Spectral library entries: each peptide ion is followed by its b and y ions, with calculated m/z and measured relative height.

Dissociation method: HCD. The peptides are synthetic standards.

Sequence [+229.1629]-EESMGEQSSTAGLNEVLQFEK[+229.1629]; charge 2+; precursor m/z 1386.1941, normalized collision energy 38
- 359.213; I=450 = b1
- 376.276; I=999 = y1
- 488.255; I=579 = b2
- 505.318; I=450 = y2
- 575.287; I=509 = b3
- 652.387; I=689 = y3
- 706.328; I=400 = b4
- 763.349; I=170 = b5
- 780.445; I=549 = y4
- 892.392; I=519 = b6
- 992.598; I=140 = y6
- 1020.451; I=320 = b7
- 1107.483; I=190 = b8
- 1121.640; I=90 = y7
- 1194.515; I=110 = b9
- 1235.683; I=100 = y8
- 1366.599; I=100 = b11
- 1405.789; I=60 = y10
- 1423.621; I=110 = b12
- 1476.826; I=70 = y11

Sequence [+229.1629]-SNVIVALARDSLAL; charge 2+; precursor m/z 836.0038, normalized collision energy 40
- 132.102; I=60 = y1
- 203.139; I=90 = y2
- 317.202; I=470 = b1
- 403.255; I=270 = y4
- 431.245; I=939 = b2
- 530.314; I=979 = b3
- 577.366; I=130 = b9(2+)
- 634.880; I=300 = b10(2+)
- 643.398; I=999 = b4
- 674.383; I=60 = y6
- 677.906; I=40 = y13(2+)
- 678.396; I=160 = b11(2+)
- 734.938; I=130 = b12(2+)
- 742.466; I=749 = b5
- 745.420; I=150 = y7
- 770.456; I=140 = b13(2+)
- 813.503; I=869 = b6
- 858.504; I=160 = y8
- 926.587; I=270 = b7
- 929.541; I=300 = y9
- 997.624; I=90 = b8
- 1028.610; I=490 = y10
- 1141.694; I=380 = y11
- 1240.762; I=160 = y12
- 1354.805; I=180 = y13
- 1355.784; I=130 = b11

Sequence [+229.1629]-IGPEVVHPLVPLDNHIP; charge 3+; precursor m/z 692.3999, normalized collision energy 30
- 116.071; I=30 = y1
- 229.155; I=20 = y2
- 343.254; I=150 = b1
- 481.287; I=180 = b7(2+)
- 529.813; I=20 = b8(2+)
- 557.816; I=10 = y10(2+)
- 586.355; I=90 = b9(2+)
- 626.371; I=40 = b4
- 635.890; I=420 = b10(2+)
- 725.440; I=90 = b5
- 740.958; I=40 = b12(2+)
- 798.472; I=220 = b13(2+)
- 805.420; I=30 = y7
- 824.508; I=210 = b6
- 855.493; I=999 = b14(2+)
- 924.022; I=90 = b15(2+)
- 961.567; I=110 = b7
- 1114.625; I=30 = y10
- 1270.772; I=70 = b10

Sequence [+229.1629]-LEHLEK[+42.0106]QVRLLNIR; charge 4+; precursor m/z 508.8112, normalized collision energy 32
- 175.119; I=70 = y1
- 288.203; I=20 = y2
- 305.182; I=370 = b3(2+)
- 343.254; I=50 = b1
- 361.724; I=80 = b4(2+)
- 392.761; I=20 = y6(2+)
- 402.246; I=40 = y3
- 426.245; I=80 = b5(2+)
- 442.295; I=20 = y7(2+)
- 468.944; I=40 = b9(3+)
- 472.297; I=470 = b2
- 475.296; I=100 = y11(3+)
- 506.325; I=100 = y8(2+)
- 511.298; I=40 = b6(2+)
- 515.330; I=40 = y4
- 520.983; I=80 = y12(3+)
- 575.327; I=70 = b7(2+)
- 582.347; I=80 = b12(3+)
- 591.378; I=390 = y9(2+)
- 609.356; I=400 = b3
- 620.042; I=20 = b13(3+)
- 628.414; I=40 = y5
- 655.899; I=999 = y10(2+)
- 712.441; I=649 = y11(2+)
- 780.970; I=40 = y12(2+)
- 873.017; I=50 = b12(2+)

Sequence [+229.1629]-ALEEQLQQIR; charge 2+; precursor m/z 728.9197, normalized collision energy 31
- 175.119; I=719 = y1
- 288.203; I=130 = y2
- 301.207; I=759 = b1
- 414.291; I=500 = b2
- 416.262; I=140 = y3
- 543.334; I=649 = b3
- 544.320; I=230 = y4
- 657.404; I=190 = y5
- 672.377; I=609 = b4
- 785.463; I=539 = y6
- 800.435; I=999 = b5
- 913.519; I=639 = b6
- 914.505; I=649 = y7
- 1041.578; I=519 = b7
- 1043.548; I=509 = y8
- 1156.632; I=739 = y9
- 1169.636; I=370 = b8
- 1282.720; I=310 = b9

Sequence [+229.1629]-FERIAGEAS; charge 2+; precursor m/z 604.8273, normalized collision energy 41
- 106.050; I=355 = y1
- 177.087; I=466 = y2
- 377.239; I=422 = b1
- 388.237; I=67 = b4(2+)
- 423.755; I=67 = b5(2+)
- 452.266; I=222 = b6(2+)
- 506.281; I=666 = b2
- 516.787; I=999 = b7(2+)
- 552.306; I=222 = b8(2+)
- 662.382; I=111 = b3
- 703.373; I=422 = y7
- 832.416; I=244 = y8
- 903.525; I=89 = b6
- 1032.568; I=178 = b7

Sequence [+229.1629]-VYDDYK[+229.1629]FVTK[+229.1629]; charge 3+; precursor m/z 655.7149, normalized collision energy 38
- 329.239; I=729 = b1
- 376.276; I=559 = y1
- 477.323; I=589 = y2
- 492.302; I=160 = b2
- 540.863; I=140 = y5(2+)
- 576.392; I=350 = y3
- 607.329; I=589 = b3
- 621.842; I=300 = b6(2+)
- 622.394; I=949 = y6(2+)
- 679.908; I=509 = y7(2+)
- 695.376; I=170 = b7(2+)
- 722.356; I=999 = b4
- 737.421; I=90 = y8(2+)
- 744.911; I=130 = b8(2+)
- 795.434; I=70 = b9(2+)
- 818.953; I=230 = y9(2+)

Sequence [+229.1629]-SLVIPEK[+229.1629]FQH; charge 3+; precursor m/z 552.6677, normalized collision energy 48
- 156.077; I=639 = y1
- 317.202; I=440 = b1
- 430.286; I=999 = b2
- 529.355; I=939 = b3
- 613.400; I=40 = b7(2+)
- 642.439; I=230 = b4
- 788.462; I=20 = y4
- 868.534; I=30 = b6
- 1014.557; I=30 = y6

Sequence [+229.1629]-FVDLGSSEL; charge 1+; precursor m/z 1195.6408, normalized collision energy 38
- 377.239; I=559 = b1
- 476.307; I=200 = b2
- 591.334; I=999 = b3
- 704.418; I=110 = b4
- 761.440; I=110 = b5
- 848.472; I=60 = b6
- 935.504; I=20 = b7
- 1064.546; I=20 = b8

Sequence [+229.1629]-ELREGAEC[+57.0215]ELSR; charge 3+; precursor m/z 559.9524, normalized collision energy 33
- 175.119; I=390 = y1
- 262.151; I=100 = y2
- 314.703; I=140 = b3(2+)
- 332.658; I=30 = y5(2+)
- 359.213; I=220 = b1
- 375.235; I=280 = y3
- 379.224; I=90 = b4(2+)
- 407.735; I=50 = b5(2+)
- 443.253; I=70 = b6(2+)
- 472.297; I=100 = b2
- 504.278; I=140 = y4
- 507.775; I=300 = b7(2+)
- 587.790; I=190 = b8(2+)
- 652.311; I=999 = b9(2+)
- 660.322; I=619 = y11(2+)
- 664.308; I=360 = y5
- 708.853; I=370 = b10(2+)
- 752.369; I=420 = b11(2+)
- 793.351; I=200 = y6
- 864.388; I=80 = y7
- 921.409; I=180 = y8
- 1050.452; I=130 = y9

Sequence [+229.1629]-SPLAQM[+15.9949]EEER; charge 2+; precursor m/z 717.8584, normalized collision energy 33
- 175.119; I=410 = y1
- 304.162; I=559 = y2
- 317.202; I=999 = b1
- 433.204; I=160 = y3
- 527.339; I=150 = b3
- 559.761; I=110 = y9(2+)
- 562.247; I=50 = y4
- 598.376; I=180 = b4
- 726.435; I=210 = b5
- 837.341; I=20 = y6
- 873.470; I=30 = b6
- 908.378; I=40 = y7
- 1002.513; I=40 = b7
- 1021.462; I=20 = y8
- 1118.515; I=190 = y9
- 1131.555; I=70 = b8
- 1260.598; I=40 = b9